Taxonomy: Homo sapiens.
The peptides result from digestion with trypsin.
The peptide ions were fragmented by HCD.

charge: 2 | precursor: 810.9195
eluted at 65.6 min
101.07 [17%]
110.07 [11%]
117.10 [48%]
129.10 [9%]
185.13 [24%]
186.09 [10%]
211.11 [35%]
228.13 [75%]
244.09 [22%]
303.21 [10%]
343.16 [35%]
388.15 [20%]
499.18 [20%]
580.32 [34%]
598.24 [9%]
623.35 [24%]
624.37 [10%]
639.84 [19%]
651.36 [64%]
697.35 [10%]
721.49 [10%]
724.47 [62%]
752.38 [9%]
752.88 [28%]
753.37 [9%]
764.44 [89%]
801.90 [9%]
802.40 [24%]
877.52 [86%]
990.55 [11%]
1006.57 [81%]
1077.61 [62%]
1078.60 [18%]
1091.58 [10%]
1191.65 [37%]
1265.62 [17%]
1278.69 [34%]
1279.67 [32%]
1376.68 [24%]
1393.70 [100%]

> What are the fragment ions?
[(101.07, "imm Q"), (129.10, "y1-H2O+"), (185.13, "internal LA"), (186.09, "internal NA"), (211.11, "b2-NH3+"), (228.13, "b2+"), (244.09, "internal QD"), (303.21, "y2+"), (343.16, "b3+"), (388.15, "internal DSNA"), (580.32, "y4+"), (598.24, "b6-NH3+"), (639.84, "y11++"), (651.36, "y5+"), (697.35, "y12++"), (752.38, "y13-H2O++"), (752.88, "y13-NH3++"), (764.44, "y6+"), (801.90, "precursor-H2O++"), (802.40, "precursor-NH3++"), (877.52, "y7+"), (1006.57, "y8+"), (1077.61, "y9+"), (1191.65, "y10+"), (1278.69, "y11+"), (1376.68, "y12-NH3+"), (1393.70, "y12+")]

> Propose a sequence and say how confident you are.
VQDSNAEILANYRK (near certain, 99%)

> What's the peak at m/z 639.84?
You are looking at y11++ at m/z 639.84, which corresponds to the last 11 residues (SNAEILANYRK), charge 2+.